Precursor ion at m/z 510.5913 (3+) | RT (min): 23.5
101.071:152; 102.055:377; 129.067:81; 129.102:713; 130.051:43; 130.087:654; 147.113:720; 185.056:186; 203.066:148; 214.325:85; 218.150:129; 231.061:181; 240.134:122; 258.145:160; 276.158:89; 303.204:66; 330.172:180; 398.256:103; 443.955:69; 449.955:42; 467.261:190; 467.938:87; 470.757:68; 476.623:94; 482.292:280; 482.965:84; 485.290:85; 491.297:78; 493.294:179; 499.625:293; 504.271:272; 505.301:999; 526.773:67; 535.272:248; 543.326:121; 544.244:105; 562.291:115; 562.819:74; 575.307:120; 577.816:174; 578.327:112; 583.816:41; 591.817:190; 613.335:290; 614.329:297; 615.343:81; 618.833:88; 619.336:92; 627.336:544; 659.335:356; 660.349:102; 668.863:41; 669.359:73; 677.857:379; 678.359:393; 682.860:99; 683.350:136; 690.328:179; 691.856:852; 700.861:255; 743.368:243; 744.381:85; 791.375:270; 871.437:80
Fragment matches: y1 at 147.113, y1-H2O at 129.102, y1-NH3 at 130.087, imm(E) at 102.055, y7 at 659.335, b5 at 614.329, b6 at 743.368, y7^2+ at 330.172, imm(Q) at 101.071, y6 at 562.291, b3 at 398.256, b4 at 485.290, b7 at 871.437, y3 at 303.204
Call: RQLSEEQPSGN[Deamidated]GVK (probable)
Molecular formula: C62H104N20O25
Precursor error: +2.6 ppm
Intensity explained: 31%
Protein match: mRNA (2'-O-methyladenosine-N(6)-)-methyltransferase (Pcif1, P59114)
Location: 113-126
Taxon: Mus musculus

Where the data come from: The sample was sourced from Mus musculus. Sample details: strain: C57BL/10J; extract: SDS lysate, MED FASP LysC and trypsin digest. Proteins were cut into peptides with trypsin. Fragment spectra were generated by HCD and measured on Q Exactive HF.